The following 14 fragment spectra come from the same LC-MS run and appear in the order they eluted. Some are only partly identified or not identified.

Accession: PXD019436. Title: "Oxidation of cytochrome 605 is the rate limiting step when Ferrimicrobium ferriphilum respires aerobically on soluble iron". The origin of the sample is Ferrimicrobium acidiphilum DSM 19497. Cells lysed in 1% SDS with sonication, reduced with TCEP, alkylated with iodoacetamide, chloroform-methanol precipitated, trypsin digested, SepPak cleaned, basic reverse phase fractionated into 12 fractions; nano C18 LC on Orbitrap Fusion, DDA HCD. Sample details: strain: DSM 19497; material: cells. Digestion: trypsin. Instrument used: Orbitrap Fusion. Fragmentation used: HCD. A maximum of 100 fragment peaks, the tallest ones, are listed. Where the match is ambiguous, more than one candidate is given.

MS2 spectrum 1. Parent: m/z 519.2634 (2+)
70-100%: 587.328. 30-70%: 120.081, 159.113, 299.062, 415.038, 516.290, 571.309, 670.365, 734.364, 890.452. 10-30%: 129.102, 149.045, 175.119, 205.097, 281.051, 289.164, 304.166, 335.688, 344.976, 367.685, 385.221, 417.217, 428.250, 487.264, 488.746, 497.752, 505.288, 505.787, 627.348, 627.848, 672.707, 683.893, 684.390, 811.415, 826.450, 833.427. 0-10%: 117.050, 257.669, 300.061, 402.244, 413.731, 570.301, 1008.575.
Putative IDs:
* FGVM(ox)ANINR - high, 99%
Matched intensity: 55%
Species: Ferrimicrobium acidiphilum
Observed mass: 1036.512 Da
Peaks accounted for: y1 at 175.12; y2 at 289.16; y3 at 402.24; y4 at 516.29; y5 at 587.33; y6 at 734.36; y6^2 at 367.69; y7 at 833.43; y7^2 at 417.22; y8 at 890.45; b2 at 205.10; b3 at 304.17; y3-NH3 at 385.22; y5-NH3 at 570.30; y6-CH4SO at 670.37; y6-CH4SO^2 at 335.69; y8-CH4SO at 826.45; p-CH4SO^2 at 487.26; imm F at 120.08

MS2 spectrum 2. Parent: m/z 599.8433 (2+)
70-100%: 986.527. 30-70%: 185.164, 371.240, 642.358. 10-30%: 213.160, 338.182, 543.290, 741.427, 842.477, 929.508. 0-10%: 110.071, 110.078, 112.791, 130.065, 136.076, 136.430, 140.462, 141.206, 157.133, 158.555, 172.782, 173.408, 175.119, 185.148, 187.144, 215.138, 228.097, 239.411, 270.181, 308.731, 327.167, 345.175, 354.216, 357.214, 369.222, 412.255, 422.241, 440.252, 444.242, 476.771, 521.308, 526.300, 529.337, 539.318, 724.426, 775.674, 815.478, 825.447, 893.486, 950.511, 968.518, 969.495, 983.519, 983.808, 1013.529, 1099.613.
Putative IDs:
* VLGSTVVGDPVR - high, 99%
Matched intensity: 74%
Species: Ferrimicrobium acidiphilum
Observed mass: 1197.672 Da
Peaks accounted for: y1 at 175.12; y3 at 371.24; y5 at 543.29; y6 at 642.36; y7 at 741.43; y8 at 842.48; y9 at 929.51; y10 at 986.53; y11 at 1099.61; b2 at 213.16; b3 at 270.18; b4 at 357.21; y3-NH3 at 354.22; y8-NH3 at 825.45; y10-H2O at 968.52; y10-NH3 at 969.50; b5-H2O at 440.25; b6-H2O at 539.32; a2 at 185.16; int(GSTV) at 345.18

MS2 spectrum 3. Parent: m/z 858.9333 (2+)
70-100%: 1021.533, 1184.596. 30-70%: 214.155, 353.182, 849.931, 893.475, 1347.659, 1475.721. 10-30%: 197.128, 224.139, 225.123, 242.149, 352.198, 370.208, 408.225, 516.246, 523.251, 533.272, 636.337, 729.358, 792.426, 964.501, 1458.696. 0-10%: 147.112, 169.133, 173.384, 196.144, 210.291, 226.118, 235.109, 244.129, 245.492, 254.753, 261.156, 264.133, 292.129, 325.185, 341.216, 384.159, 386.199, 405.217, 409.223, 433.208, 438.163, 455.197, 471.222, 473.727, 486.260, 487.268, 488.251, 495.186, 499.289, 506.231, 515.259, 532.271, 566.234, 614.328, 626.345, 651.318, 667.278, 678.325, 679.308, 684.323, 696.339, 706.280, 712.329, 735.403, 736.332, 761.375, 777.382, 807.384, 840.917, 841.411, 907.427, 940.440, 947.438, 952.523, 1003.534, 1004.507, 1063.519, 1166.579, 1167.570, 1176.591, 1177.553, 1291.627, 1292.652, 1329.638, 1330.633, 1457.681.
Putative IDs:
* QIQYYGATGVIDFNK - high, 99%
Matched intensity: 83%
Species: Ferrimicrobium acidiphilum
Observed mass: 1715.852 Da
Peaks accounted for: y1 at 147.11; y2 at 261.16; y3 at 408.23; y4 at 523.25; y5 at 636.34; y6 at 735.40; y7 at 792.43; y8 at 893.48; y9 at 964.50; y10 at 1021.53; y11 at 1184.60; y12 at 1347.66; y13 at 1475.72; b2 at 242.15; b3 at 370.21; b4 at 533.27; b5 at 696.34; y2-NH3 at 244.13; y4-NH3 at 506.23; y10-NH3 at 1004.51; y11-H2O at 1166.58; y11-NH3 at 1167.57; y12-H2O at 1329.64; y12-NH3 at 1330.63; y13-NH3 at 1458.70; y13-H2O^2 at 729.36; b2-H2O at 224.14; b2-NH3 at 225.12; b3-H2O at 352.20; b3-NH3 at 353.18; b4-H2O at 515.26; b4-NH3 at 516.25; b5-H2O at 678.33; b5-NH3 at 679.31; b6-NH3 at 736.33; b8-H2O at 907.43; b10-H2O at 1063.52; b12-H2O at 1291.63; a2 at 214.16; p-H2O^2 at 849.93; int(QY-CO) at 264.13; int(QY) at 292.13; int(YYG) at 384.16; int(IQY) at 405.22

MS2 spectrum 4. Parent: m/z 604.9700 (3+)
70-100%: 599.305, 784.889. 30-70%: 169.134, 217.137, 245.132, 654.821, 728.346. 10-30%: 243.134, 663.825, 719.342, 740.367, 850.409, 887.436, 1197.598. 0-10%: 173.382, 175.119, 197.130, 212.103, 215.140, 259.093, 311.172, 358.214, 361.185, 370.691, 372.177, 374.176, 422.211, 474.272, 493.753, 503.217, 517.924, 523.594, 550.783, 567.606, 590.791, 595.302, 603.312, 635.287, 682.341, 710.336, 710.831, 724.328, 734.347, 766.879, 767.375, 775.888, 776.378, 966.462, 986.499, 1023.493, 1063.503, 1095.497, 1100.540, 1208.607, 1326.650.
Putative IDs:
* LMLEEPNVFHELADR - high, 99%
Matched intensity: 88%
Species: Ferrimicrobium acidiphilum
Observed mass: 1811.888 Da
Peaks accounted for: y1 at 175.12; y3 at 361.19; y4 at 474.27; y5 at 603.31; y6 at 740.37; y6^2 at 370.69; y7 at 887.44; y8 at 986.50; y8^2 at 493.75; y9 at 1100.54; y9^2 at 550.78; y10 at 1197.60; y10^2 at 599.31; y11 at 1326.65; y11^2 at 663.83; y12^2 at 728.35; y13^2 at 784.89; y13^3 at 523.59; y14^2 at 850.41; b2 at 245.13; b3 at 358.21; y10-NH3^2 at 590.79; y11-H2O^2 at 654.82; y12-H2O^2 at 719.34; y13-H2O^2 at 775.89; y13-NH3^2 at 776.38; a2 at 217.14; int(PN) at 212.10; int(LE-CO) at 215.14; int(LE) at 243.13; int(EE) at 259.09; int(PNV) at 311.17; int(LEE) at 372.18; int(MLE) at 374.18; int(MLEE) at 503.22; int(PNVFH) at 595.30

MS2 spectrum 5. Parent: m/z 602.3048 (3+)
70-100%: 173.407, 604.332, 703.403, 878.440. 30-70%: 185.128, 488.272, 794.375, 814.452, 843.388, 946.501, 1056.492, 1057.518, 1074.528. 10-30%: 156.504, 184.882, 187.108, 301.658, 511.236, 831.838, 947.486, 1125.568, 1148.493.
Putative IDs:
* LAIDDALM(ox)NEVSEIQK - fairly high, 90%
Matched intensity: 28%
Species: Ferrimicrobium acidiphilum
Observed mass: 1803.893 Da
Peaks accounted for: y5 at 604.33; y6 at 703.40; y8 at 946.50; b2 at 185.13

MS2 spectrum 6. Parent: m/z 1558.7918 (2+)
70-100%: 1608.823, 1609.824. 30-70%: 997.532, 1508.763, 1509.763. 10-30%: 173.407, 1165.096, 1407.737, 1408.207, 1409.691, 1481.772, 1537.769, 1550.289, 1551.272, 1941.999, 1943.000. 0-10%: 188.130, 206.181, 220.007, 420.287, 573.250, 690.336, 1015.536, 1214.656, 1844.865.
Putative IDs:
* STDSTVVVLADSPHVPLTNADSTYLTGLSR - low, 60%
Observed mass: 3115.569 Da
Peaks accounted for: y9 at 997.53; y15 at 1608.82; y18 at 1942.00; b7 at 690.34; b14 at 1409.69; b15 at 1508.76; b6-H2O at 573.25; p-NH3^2 at 1550.29; b15+i at 1509.76; y15+i at 1609.82; y18+i at 1943.00

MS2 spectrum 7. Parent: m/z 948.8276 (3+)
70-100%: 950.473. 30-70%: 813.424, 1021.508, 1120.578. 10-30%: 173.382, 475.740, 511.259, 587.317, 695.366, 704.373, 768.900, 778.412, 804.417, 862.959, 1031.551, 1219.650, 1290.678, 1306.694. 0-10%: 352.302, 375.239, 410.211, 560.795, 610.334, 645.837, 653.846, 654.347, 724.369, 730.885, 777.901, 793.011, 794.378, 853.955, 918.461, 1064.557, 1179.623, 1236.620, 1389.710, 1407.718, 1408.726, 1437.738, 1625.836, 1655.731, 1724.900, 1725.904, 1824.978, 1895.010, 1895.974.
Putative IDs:
* VFTTRPDTIFGATFAVVAPEHPDLSR - fairly high, 90%
Matched intensity: 87%
Species: Ferrimicrobium acidiphilum
Observed mass: 2843.461 Da
Peaks accounted for: y3 at 375.24; y5 at 587.32; y6 at 724.37; y8 at 950.47; y8^2 at 475.74; y9 at 1021.51; y9^2 at 511.26; y10 at 1120.58; y10^2 at 560.80; y11 at 1219.65; y11^2 at 610.33; y12 at 1290.68; y12^2 at 645.84; y13 at 1437.74; b8 at 918.46; b9 at 1031.55; b12 at 1306.69; b12^2 at 653.85; b13 at 1407.72; b13^2 at 704.37; b14^2 at 777.90; b15 at 1625.84; b15^2 at 813.42; b16 at 1724.90; b16^2 at 862.96; b18 at 1895.01; b13-H2O at 1389.71; b13-H2O^2 at 695.37; b14-H2O^2 at 768.90; b15-H2O^2 at 804.42; b16-H2O^2 at 853.96; b12^2+i at 654.35; b13+i at 1408.73; b16+i at 1725.90

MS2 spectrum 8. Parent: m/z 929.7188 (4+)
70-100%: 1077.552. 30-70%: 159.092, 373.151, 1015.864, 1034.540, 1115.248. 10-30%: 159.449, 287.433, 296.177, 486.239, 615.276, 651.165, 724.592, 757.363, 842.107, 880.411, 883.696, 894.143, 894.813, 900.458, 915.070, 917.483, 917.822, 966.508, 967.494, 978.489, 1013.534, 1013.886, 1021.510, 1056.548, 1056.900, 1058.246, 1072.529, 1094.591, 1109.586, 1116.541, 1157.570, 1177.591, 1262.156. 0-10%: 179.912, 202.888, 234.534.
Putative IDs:
* GEWIEGFFARPLGLTSVGSVVVIHHM(ox)PGYDEATK - fairly high, 90%
Matched intensity: 51%
Species: Ferrimicrobium acidiphilum
Observed mass: 3714.846 Da
Peaks accounted for: y8 at 880.41; y13^2 at 757.36; y19^2 at 1021.51; y24^2 at 1262.16; y26^3 at 917.48; y27^3 at 966.51; y29^3 at 1034.54; y30^3 at 1077.55; y31^3 at 1115.25; b3 at 373.15; b4 at 486.24; b5 at 615.28; imm W at 159.09; y26^3+i at 917.82

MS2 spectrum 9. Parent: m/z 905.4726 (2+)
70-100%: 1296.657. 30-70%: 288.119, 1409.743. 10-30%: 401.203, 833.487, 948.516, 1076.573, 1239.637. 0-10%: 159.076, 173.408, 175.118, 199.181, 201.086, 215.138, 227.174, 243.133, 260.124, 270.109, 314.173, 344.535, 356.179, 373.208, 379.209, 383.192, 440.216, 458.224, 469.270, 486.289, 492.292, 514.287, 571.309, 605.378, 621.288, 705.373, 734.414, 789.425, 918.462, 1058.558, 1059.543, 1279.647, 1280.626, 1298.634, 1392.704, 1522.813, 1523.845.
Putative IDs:
* SAEIIGYQDVELLGFR - high, 99%
Matched intensity: 94%
Species: Ferrimicrobium acidiphilum
Observed mass: 1808.931 Da
Peaks accounted for: y1 at 175.12; y3 at 379.21; y4 at 492.29; y5 at 605.38; y6 at 734.41; y7 at 833.49; y8 at 948.52; y9 at 1076.57; y10 at 1239.64; y11 at 1296.66; y12 at 1409.74; y12^2 at 705.37; y13 at 1522.81; b2 at 159.08; b3 at 288.12; b4 at 401.20; b5 at 514.29; b6 at 571.31; y9-H2O at 1058.56; y9-NH3 at 1059.54; y12-NH3 at 1392.70; b3-H2O at 270.11; b4-H2O at 383.19; a3 at 260.12; a4 at 373.21; a5 at 486.29; int(II-CO) at 199.18; int(AE) at 201.09; int(EI-CO) at 215.14; int(II) at 227.17; int(EI) at 243.13; int(AEI) at 314.17

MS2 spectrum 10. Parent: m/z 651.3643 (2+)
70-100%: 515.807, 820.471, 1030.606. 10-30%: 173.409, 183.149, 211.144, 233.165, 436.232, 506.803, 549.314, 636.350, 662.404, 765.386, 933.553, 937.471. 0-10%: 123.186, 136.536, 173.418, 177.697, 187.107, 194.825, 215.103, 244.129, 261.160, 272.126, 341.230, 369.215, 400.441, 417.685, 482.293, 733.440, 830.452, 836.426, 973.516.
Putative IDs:
* DGVPISAILFGGR - high, 99%
Matched intensity: 79%
Species: Ferrimicrobium acidiphilum
Observed mass: 1300.714 Da
Peaks accounted for: y4 at 436.23; y5 at 549.31; y6 at 662.40; y7 at 733.44; y8 at 820.47; y9 at 933.55; y10 at 1030.61; y10^2 at 515.81; b3 at 272.13; y10-H2O^2 at 506.80; a3 at 244.13; int(PI-CO) at 183.15; int(PI) at 211.14; int(LF-CO) at 233.17; int(LF) at 261.16; int(PISA) at 369.22

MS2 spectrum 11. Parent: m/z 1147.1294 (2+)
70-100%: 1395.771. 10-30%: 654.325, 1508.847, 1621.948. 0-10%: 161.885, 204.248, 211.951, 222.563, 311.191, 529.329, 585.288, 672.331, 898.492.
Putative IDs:
* SLVENEILPLEALDLDTPALK - low, 60%
Observed mass: 2292.244 Da
Peaks accounted for: y5 at 529.33; y13 at 1395.77; y14 at 1508.85; y15 at 1621.95; b6 at 672.33; b8 at 898.49

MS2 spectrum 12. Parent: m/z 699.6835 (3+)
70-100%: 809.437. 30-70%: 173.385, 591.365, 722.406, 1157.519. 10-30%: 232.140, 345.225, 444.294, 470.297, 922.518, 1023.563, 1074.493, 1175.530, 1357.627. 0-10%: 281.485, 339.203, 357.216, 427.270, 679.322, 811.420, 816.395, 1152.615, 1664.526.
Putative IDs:
* LGSVLADC(cam)EETLSMFVLGR - high, 99%
Matched intensity: 85%
Species: Ferrimicrobium acidiphilum
Observed mass: 2096.029 Da
Peaks accounted for: y2 at 232.14; y3 at 345.23; y4 at 444.29; y5 at 591.37; y6 at 722.41; y7 at 809.44; y8 at 922.52; y9 at 1023.56; y10 at 1152.62; b4 at 357.22; b5 at 470.30; b8 at 816.40; b10 at 1074.49; b11 at 1175.53; y4-NH3 at 427.27; b4-H2O at 339.20; b11-H2O at 1157.52; b13-H2O at 1357.63

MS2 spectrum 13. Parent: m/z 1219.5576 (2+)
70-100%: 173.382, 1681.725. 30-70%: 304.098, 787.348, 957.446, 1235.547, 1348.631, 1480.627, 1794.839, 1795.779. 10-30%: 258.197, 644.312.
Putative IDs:
* MGDVQLIDSMLYDGLFC(cam)AFDK - fairly high, 90%
Matched intensity: 60%
Species: Ferrimicrobium acidiphilum
Observed mass: 2437.101 Da
Peaks accounted for: y6 at 787.35; y8 at 957.45; y10 at 1235.55; y11 at 1348.63; y14 at 1681.73; b3 at 304.10; b6 at 644.31

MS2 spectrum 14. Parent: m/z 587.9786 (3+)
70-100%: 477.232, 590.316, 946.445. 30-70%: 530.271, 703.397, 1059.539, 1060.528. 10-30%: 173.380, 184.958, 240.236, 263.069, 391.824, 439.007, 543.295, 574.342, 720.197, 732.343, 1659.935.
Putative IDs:
* FMRPAEVDLLIGDASK - fairly high, 90%
Matched intensity: 64%
Species: Ferrimicrobium acidiphilum
Observed mass: 1760.914 Da
Peaks accounted for: y5 at 477.23; y6 at 590.32; y7 at 703.40; b6 at 732.34; b8 at 946.45; b9 at 1059.54; b9^2 at 530.27